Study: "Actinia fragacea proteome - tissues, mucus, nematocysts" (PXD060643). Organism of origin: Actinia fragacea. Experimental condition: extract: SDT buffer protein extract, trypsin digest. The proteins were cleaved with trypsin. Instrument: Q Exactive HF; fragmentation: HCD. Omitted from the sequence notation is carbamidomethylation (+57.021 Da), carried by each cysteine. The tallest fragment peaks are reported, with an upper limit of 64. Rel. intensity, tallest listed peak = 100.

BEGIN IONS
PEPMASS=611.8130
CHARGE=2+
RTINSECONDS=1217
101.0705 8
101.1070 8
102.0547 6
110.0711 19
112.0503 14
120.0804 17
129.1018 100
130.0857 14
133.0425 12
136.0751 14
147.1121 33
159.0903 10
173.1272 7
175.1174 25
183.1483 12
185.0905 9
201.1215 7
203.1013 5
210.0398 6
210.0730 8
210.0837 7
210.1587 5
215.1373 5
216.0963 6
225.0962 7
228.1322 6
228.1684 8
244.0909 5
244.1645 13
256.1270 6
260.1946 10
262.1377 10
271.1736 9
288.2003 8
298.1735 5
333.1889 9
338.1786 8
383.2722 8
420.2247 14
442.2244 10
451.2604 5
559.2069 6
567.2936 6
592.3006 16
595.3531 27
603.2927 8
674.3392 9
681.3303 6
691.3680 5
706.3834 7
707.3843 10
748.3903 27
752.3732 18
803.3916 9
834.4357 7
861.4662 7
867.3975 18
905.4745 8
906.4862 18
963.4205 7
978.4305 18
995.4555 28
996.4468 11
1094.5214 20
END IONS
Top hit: KVQDANFCIK - 99%
Molecular formula: C53H87N15O16S | Error: -5.0 ppm | Intensity explained: 46% | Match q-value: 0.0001 | Protein match: Failed axon connections homolog (LOC116292858, A0A6P8HM51) | Location: 122-131 | Observed mass: 1221.611 Da | Peptide ends: one end was not made by the enzyme
Annotated peaks: Q immonium 101.0705; a1 101.1070; F immonium 120.0804; y1-18 129.1018; y1-17 130.0857; C(cam) immonium 133.0425; y1 147.1121; b2-18 210.1587; b2 228.1684; y2 260.1946; y3 420.2247; y4 567.2936; prec-17^2 603.2927; y5 681.3303; y6 752.3732; b7 803.3916; y7 867.3975; b8 963.4205; y8-17 978.4305; y8 995.4555; y9 1094.5214